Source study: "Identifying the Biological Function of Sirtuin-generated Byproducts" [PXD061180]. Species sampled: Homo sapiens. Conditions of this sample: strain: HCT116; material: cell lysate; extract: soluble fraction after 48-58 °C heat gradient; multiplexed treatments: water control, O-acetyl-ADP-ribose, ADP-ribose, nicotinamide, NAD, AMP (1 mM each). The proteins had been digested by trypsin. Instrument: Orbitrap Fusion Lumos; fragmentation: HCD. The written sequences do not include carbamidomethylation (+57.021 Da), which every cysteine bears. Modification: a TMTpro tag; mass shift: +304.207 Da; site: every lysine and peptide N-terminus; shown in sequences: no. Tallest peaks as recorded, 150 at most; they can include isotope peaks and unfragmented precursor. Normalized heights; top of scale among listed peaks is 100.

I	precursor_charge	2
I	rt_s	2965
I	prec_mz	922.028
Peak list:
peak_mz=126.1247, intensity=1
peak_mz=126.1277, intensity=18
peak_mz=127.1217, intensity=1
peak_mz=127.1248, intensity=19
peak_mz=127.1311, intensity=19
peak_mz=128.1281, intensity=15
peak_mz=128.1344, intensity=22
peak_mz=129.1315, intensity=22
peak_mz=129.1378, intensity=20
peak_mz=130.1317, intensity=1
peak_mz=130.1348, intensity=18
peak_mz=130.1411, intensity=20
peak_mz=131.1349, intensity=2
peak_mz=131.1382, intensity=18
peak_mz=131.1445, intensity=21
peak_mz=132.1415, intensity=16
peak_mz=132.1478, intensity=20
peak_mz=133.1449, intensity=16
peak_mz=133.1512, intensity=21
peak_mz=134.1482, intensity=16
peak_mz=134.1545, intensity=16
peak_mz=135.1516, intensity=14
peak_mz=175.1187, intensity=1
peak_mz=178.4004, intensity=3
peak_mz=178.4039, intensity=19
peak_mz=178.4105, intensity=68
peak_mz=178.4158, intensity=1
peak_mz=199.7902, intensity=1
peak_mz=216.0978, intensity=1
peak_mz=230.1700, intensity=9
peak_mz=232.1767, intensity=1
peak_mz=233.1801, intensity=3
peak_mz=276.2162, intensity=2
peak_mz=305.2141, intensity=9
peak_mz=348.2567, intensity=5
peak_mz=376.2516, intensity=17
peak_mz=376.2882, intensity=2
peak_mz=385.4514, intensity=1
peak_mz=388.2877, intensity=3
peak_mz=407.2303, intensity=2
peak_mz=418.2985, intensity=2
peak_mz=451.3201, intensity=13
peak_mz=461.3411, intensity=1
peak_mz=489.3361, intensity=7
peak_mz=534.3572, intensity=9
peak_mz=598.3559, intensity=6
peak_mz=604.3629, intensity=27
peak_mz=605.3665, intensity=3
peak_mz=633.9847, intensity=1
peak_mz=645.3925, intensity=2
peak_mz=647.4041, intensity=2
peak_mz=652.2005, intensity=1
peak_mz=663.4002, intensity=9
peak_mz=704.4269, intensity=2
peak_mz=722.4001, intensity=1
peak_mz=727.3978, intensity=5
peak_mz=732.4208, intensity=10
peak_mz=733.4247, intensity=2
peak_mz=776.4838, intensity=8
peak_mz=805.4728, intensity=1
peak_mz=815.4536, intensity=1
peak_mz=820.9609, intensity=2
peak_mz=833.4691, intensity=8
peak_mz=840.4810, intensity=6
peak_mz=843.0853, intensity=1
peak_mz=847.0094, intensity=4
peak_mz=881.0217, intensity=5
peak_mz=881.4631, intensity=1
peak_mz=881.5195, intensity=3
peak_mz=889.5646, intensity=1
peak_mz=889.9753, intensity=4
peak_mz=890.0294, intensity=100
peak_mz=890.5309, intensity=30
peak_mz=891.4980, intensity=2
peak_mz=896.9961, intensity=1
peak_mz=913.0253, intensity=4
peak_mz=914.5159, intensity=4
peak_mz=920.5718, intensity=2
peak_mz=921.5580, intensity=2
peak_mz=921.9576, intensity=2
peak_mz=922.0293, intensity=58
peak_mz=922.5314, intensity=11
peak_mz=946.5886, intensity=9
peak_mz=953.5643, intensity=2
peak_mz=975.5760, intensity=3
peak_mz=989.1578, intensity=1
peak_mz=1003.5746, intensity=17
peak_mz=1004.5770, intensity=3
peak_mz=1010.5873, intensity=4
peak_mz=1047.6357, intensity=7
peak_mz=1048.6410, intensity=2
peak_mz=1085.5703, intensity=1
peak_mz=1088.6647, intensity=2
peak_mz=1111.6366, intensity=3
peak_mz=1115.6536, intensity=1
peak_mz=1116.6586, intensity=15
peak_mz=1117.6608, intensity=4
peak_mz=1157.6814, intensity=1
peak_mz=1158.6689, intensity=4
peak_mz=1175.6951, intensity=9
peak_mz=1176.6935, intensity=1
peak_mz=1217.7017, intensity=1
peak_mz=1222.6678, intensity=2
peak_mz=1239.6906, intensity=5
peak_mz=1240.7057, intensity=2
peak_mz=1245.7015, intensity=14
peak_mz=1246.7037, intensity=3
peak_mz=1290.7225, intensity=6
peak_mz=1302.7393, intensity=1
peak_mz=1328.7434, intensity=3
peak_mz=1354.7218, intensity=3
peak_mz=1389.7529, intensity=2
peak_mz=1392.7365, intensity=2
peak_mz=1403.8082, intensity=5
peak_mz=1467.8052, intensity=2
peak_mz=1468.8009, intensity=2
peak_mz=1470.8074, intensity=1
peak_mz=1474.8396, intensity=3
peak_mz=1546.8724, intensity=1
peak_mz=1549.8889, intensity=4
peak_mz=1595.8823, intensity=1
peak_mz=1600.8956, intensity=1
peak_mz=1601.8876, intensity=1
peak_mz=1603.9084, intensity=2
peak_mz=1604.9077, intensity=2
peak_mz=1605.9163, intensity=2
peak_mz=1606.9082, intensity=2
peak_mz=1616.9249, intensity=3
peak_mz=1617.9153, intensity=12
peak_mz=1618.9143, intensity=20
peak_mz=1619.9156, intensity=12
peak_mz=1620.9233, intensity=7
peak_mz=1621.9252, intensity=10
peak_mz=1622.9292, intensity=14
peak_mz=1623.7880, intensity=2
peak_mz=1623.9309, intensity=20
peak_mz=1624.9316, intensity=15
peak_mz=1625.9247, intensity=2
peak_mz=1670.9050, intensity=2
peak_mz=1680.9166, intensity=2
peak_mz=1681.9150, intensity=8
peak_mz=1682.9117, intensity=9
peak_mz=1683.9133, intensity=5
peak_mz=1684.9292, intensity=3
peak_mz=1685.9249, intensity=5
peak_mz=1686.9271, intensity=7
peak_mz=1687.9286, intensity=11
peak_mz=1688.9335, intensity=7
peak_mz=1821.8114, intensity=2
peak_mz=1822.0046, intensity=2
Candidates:
1) ALDQTGLLEM[Oxidation]K	confident, 99%
Molecular formula: C68[13C]14H141N15[15N]4O25S
Explained intensity: 68%
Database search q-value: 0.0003
Specificity: one end was not made by the enzyme
Residues the ladder does not order: none
Fragment ions:
mz,ion
126.1247,reporter ion
126.1277,reporter ion
127.1217,reporter ion
127.1248,reporter ion
127.1311,reporter ion
128.1281,reporter ion
128.1344,reporter ion
129.1315,reporter ion
129.1378,reporter ion
130.1317,reporter ion
130.1348,reporter ion
130.1411,reporter ion
131.1349,reporter ion
131.1382,reporter ion
131.1445,reporter ion
132.1415,reporter ion
132.1478,reporter ion
133.1449,reporter ion
133.1512,reporter ion
134.1482,reporter ion
134.1545,reporter ion
135.1516,reporter ion
305.2141,intact tag
348.2567,a1
376.2516,b1
451.3201,y1
461.3411,a2
489.3361,b2
534.3572,y2-CH4SO
598.3559,y2
604.3629,b3
605.3665,b3+i
663.4002,y3-CH4SO
704.4269,a4
727.3978,y3
732.4208,b4
733.4247,b4+i
776.4838,y4-CH4SO
805.4728,a5
815.4536,b5-H2O
833.4691,b5
840.4810,y4
889.5646,y5-CH4SO
890.0294,prec-CH4SO²⁺
890.5309,prec-CH4SO²⁺+i
913.0253,prec-H2O²⁺
922.0293,prec²⁺
922.5314,prec²⁺+i
946.5886,y6-CH4SO
953.5643,y5
975.5760,a7
1003.5746,b7
1004.5770,b7+i
1010.5873,y6
1047.6357,y7-CH4SO
1048.6410,y7-CH4SO+i
1088.6647,a8
1111.6366,y7
1116.6586,b8
1117.6608,b8+i
1175.6951,y8-CH4SO
1176.6935,y8-CH4SO+i
1217.7017,a9
1222.6678,y8-NH3
1239.6906,y8
1245.7015,b9
1246.7037,b9+i
1290.7225,y9-CH4SO
1328.7434,b10-CH4SO
1354.7218,y9
1392.7365,b10
1403.8082,y10-CH4SO
1467.8052,y10
1468.8009,y10+i